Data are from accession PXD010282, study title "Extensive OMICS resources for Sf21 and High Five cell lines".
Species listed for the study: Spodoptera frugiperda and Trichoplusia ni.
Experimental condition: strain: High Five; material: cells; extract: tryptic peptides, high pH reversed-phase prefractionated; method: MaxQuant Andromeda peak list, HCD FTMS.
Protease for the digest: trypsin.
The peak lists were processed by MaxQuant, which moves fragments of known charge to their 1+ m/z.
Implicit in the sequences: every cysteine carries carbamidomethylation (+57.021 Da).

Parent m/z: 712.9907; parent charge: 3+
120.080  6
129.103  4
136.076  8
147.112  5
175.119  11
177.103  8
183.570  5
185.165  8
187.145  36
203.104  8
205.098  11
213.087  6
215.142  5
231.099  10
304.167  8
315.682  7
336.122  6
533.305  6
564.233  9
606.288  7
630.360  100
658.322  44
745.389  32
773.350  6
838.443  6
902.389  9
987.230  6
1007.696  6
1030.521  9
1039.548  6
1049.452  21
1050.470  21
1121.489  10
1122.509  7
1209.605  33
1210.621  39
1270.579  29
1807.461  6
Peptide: TEYGDIDPDTGDIDPSTAVR
Assignment confidence: 0.90
Elemental formula: C89H137N23O38
Backbone bonds with an ion: 6 of 19
Observed mass: 2135.950 Da
Peaks accounted for: y1 (175.119) | y5 (533.305) | y6 (630.360) | y6++ (315.682) | y7 (745.389) | y10 (1030.521) | b2 (231.099) | b2-H2O (213.087) | a2 (203.104) | int(YGD) (336.122) | immonium Y (136.076)